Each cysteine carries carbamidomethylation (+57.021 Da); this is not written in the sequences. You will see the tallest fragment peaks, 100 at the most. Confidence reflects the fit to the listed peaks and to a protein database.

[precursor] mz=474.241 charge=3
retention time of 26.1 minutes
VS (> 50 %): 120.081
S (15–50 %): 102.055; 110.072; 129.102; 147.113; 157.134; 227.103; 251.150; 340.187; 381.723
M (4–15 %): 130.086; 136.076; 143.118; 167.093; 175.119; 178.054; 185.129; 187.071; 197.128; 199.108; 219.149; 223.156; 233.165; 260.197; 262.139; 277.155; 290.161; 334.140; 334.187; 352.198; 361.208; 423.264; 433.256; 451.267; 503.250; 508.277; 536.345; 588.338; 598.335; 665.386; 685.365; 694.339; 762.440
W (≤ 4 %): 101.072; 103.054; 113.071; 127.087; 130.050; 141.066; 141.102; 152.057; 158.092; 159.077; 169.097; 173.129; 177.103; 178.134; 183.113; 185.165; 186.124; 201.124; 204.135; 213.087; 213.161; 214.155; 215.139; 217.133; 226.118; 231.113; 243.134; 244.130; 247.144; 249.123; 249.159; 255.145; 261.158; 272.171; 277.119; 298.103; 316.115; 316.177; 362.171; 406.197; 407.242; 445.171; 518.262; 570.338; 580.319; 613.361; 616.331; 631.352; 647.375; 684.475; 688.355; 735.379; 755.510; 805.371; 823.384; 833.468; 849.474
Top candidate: HITVFEGEFVDK
Assignment confidence: 0.99
PTMs: none; Elemental formula: C66H97N15O20; Calculated monoisotopic mass: 1419.7034 Da; Matched intensity: 56%; Residues the ladder does not order: H1-I2, G7-E8
Explained peaks:
Imm-F: 120.081
Imm-H: 110.072
y1: 147.113
b2: 251.150
y1-H2O: 129.102
Imm-E: 102.055
y2: 262.139
y1-NH3: 130.086
a2: 223.156
b4-H2O: 433.256
b4: 451.267
y6: 694.339
b3: 352.198
y4: 508.277
y3: 361.208
FEG internal: 334.140
EG internal: 187.071
b3-H2O: 334.187
IT-H2O internal: 197.128
b5: 598.335
VF-CO internal: 219.149
FE internal: 277.119
IT internal: 215.139
b4-H2O++: 217.133
EG-CO internal: 159.077
y2-H2O: 244.130
y7-H2O: 805.371
EGE-H2O internal: 298.103
y7: 823.384
FE-CO internal: 249.123
EGE internal: 316.115
TV-CO internal: 173.129
FVD internal: 362.171
a5: 570.338
b5-H2O: 580.319
TV-H2O internal: 183.113
TV internal: 201.124
VF internal: 247.144

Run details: Species sampled: Methylomonas sp. The study asks why a single-point mutation (L219M) in alanyl-tRNA synthetase raises lactate tolerance in the methanotroph Methylomonas sp. DH-1. Whole-cell proteomes of strains carrying wild-type AlaRS or AlaRS L219M were compared under normal growth and lactate stress. The sample: strain: DH-1; material: cells; medium: nitrate mineral salts medium with 20% methane. The peptides come from proteins digested with trypsin. MS2 spectra: HCD, acquired on Q Exactive Plus.